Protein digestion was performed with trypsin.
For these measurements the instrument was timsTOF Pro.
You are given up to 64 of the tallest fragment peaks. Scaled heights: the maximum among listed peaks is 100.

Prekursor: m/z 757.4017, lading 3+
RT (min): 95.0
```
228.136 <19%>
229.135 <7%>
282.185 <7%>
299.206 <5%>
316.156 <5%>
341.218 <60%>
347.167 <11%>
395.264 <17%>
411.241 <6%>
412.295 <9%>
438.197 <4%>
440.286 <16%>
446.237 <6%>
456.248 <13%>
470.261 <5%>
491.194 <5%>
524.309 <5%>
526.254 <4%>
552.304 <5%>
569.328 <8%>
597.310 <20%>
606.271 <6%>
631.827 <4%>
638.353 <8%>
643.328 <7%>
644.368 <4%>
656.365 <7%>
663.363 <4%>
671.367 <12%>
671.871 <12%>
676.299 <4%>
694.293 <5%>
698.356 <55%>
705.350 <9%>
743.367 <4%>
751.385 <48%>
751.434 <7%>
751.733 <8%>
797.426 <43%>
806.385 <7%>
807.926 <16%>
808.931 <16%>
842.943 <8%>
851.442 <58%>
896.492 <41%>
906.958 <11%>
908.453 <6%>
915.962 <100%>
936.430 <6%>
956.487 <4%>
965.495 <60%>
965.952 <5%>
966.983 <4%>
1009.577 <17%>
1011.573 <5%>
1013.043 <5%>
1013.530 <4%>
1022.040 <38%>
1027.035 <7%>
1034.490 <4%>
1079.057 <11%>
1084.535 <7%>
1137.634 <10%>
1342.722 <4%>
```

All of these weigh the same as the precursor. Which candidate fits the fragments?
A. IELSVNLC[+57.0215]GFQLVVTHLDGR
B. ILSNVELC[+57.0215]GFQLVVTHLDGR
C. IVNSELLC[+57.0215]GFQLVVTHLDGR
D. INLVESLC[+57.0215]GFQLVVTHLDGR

D. Matched ions (b and y): 13 for A, 13 for B, 13 for C and 20 for D.

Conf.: firm
Fragment matches: 915.962 = y16^2, 965.495 = y17^2, 341.218 = b3, 851.442 = y15^2, 698.356 = y6, 751.385 = y13^2, 797.426 = y7, 896.492 = y8, 1022.040 = y18^2, 597.310 = y5, 228.136 = b2, 1009.577 = y9, 440.286 = b4, 807.926 = y14^2, 456.248 = int NLVE, 671.871 = y12^2 isotope, 671.367 = y12^2, 906.958 = y16-H2O^2, 1079.057 = y19^2, 347.167 = y3, 1137.634 = y10, 569.328 = b5, 751.733 = precursor-NH3^3, 638.353 = b6-H2O, 656.365 = b6, 751.434 = b7-H2O, 446.237 = int GFQL, 552.304 = b5-NH3, 1013.043 = y18-H2O^2, 956.487 = y17-H2O^2, 1013.530 = y18-NH3^2